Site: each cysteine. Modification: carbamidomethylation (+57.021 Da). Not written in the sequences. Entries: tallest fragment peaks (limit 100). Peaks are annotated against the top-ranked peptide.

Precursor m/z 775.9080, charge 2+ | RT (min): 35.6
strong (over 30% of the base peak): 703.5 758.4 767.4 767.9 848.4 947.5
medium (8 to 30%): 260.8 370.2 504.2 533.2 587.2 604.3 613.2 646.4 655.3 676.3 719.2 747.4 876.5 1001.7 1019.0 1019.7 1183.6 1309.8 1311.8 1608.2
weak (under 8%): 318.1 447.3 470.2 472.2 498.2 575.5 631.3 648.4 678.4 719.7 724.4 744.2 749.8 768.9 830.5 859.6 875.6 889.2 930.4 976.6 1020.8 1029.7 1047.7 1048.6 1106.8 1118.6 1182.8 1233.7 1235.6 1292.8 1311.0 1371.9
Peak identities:
318.1  y3 +NGK
447.3  y4 +E
504.2  y5 +G
575.5  y6 +A
676.3  y7 +T
747.4  y8 +A
848.4  y9 +T
947.5  y10 +V
1309.8  y13 +QYA
655.3  y13(2+)
719.2  y14(2+) +K
370.2  b3 +IKQ
533.2  b4 +Y
604.3  b5 +A
703.5  b6 +V
875.6  b8 +TA
976.6  b9 +T
1047.7  b10 +A
1233.7  b12 +GE
830.5  y9-18
930.4  y10-17
646.4  y13-18(2+)
587.2  b5-17
1029.7  b10-18
1019.7  a10
767.9  precursor-17(2+)
1311.0  y13 M+1
Match: IKQYAVTATAGENGK (confidence 99%)
Molecular formula: C67H111N19O23; Calculated monoisotopic mass: 1549.8100 Da; Mass error: -5.5 ppm; Explained intensity: 61%; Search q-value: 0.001; Order taken from the database: N13-K15

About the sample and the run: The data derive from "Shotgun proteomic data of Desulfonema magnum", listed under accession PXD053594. Species of origin: Desulfonema magnum str. Montpellier. The study asks how the sulfate-reducing Desulfobacteraceae family achieves its broad substrate range, using proteogenomics of six representative species grown on many substrates. This dataset holds shotgun proteomes of Desulfonema magnum cells grown with different single organic substrates (aliphatic acids and aromatic compounds), one run per substrate here. The sample: material: cells; medium: phenylacetate; extract: whole-cell lysate, in-solution tryptic digest (shotgun). The protease here was trypsin. Instrument | Bruker Daltonics amaZon series. Fragment tolerance: 0.5 m/z.